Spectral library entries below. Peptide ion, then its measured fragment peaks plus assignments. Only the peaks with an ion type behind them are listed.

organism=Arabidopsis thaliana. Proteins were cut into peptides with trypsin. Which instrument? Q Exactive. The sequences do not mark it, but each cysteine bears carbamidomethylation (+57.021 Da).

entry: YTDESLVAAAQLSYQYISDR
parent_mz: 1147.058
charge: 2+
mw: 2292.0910
mz_array: [377.175, 490.260, 578.204, 653.323, 790.359, 879.419, 932.431, 1031.495, 1144.569, 1272.640, 1343.665, 1414.701, 1467.725, 1485.738, 1584.812]
intensity_array: [37, 30, 25, 34, 25, 29, 25, 153, 143, 169, 384, 565, 57, 999, 419]
assignment: ["y3", "y4", "b5-H2O", "y5", "b7-H2O", "b8", "b9-H2O", "y8", "y9", "y10", "y11", "y12", "y13-H2O", "y13", "y14"]
Match confidence: 0.99

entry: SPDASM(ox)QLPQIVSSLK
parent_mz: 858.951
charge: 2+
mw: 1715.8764
mz_array: [434.260, 458.195, 533.328, 587.217, 646.427, 733.288, 774.468, 782.376, 815.428, 826.953, 828.364, 846.376, 849.939, 871.530, 984.614, 1095.653, 1112.671, 1195.703, 1282.739, 1346.749]
intensity_array: [136, 50, 118, 38, 40, 80, 35, 40, 106, 128, 98, 177, 75, 999, 215, 72, 162, 86, 186, 132]
assignment: ["y4", "b5", "y5", "b6-H2O", "y6", "b7", "y7", "b8-CH4SO", "y15^2+", "precursor-CH4SO^2+", "b8-H2O", "b8", "precursor-H2O^2+", "y8", "y9", "y10-NH3", "y10", "y11-CH4SO", "y12-CH4SO", "y12"]
Match confidence: 0.99